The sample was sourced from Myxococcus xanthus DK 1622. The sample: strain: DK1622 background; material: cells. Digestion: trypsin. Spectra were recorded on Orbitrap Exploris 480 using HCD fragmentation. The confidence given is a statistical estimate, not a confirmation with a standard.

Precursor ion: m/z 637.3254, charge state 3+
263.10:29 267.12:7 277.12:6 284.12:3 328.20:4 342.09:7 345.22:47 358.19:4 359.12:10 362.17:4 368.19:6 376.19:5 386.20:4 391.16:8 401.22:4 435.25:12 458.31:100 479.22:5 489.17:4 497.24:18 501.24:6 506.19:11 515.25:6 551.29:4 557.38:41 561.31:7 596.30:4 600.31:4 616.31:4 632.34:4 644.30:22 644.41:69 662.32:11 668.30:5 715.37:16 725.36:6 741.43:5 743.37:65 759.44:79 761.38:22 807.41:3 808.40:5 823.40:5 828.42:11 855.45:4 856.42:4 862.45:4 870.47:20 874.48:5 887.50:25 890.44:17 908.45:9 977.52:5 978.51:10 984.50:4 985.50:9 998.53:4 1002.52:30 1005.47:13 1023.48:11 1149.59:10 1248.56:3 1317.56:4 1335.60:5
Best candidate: EAGKEFVFDQDSVLIGR
Assignment confidence: high
Competing matches: none
Modifications: none; Chemical formula: C85H132N22O28; Calculated mass: 1908.9581 Da; Error: -2.0 ppm; Intensity explained: 82%; Bond coverage: 12 of 16
Marked peaks:
263.10,int. FD
328.20,y3-NH3
345.22,y3
359.12,int. DQD
362.17,int. VFD
368.19,b4-H2O
376.19,int. EFV
386.20,b4
391.16,int. FDQ
435.25,y8-H2O++
458.31,y4
497.24,b5-H2O
506.19,int. FDQD
515.25,b5
557.38,y5
644.30,b6-H2O
644.41,y6
662.32,b6
668.30,b12-H2O++
743.37,b7-H2O
759.44,y7
761.38,b7
855.45,y15++
870.47,y8-NH3
887.50,y8
890.44,b8-H2O
908.45,b8
985.50,y9-NH3
1002.52,y9
1005.47,b9-H2O
1023.48,b9
1149.59,y10
1248.56,b11-H2O
1335.60,b12-H2O
Further peaks fit a co-eluting peptide: EFGIIDVGPDGR, charge 2, m/z 637.82; its peaks: b2 277.12, y5 501.24, y6 600.31, y8 828.42, y10 998.53